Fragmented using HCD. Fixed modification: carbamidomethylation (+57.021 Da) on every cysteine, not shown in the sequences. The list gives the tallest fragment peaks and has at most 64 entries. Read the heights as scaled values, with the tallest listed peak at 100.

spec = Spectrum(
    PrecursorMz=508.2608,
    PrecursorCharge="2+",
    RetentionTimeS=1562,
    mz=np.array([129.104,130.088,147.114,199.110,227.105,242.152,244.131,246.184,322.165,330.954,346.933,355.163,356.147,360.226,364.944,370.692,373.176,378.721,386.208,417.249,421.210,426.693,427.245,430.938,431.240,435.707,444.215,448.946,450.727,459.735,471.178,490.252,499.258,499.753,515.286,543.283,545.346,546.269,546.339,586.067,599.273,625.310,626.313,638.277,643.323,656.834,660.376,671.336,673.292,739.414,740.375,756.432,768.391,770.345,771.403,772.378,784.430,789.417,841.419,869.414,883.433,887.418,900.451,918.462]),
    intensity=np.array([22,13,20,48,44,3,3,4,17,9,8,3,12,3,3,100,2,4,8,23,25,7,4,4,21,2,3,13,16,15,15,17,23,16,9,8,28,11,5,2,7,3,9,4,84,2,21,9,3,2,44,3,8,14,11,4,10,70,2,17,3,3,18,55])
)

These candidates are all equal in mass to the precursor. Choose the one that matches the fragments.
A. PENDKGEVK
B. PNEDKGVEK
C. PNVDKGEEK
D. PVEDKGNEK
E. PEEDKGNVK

E
Per candidate, the matched b and y ions number 8 for A, 4 for B, 4 for C, 5 for D and 15 for E.

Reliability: 0.99
Peak annotations: 147.114 -> y1; 246.184 -> y2; 360.226 -> y3; 417.249 -> y4; 545.346 -> y5; 660.376 -> y6; 789.417 -> y7; 918.462 -> y8; 459.735 -> y8^2; 227.105 -> b2; 356.147 -> b3; 471.178 -> b4; 599.273 -> b5; 770.345 -> b7; 869.414 -> b8; 129.104 -> y1-H2O; 130.088 -> y1-NH3; 771.403 -> y7-H2O; 386.208 -> y7-H2O^2; 900.451 -> y8-H2O; 450.727 -> y8-H2O^2; 426.693 -> b8-NH3^2; 199.110 -> a2; 841.419 -> a8; 499.258 -> p-H2O^2; 499.753 -> p-NH3^2; 244.131 -> DK internal; 355.163 -> EDK-H2O internal; 373.176 -> EDK internal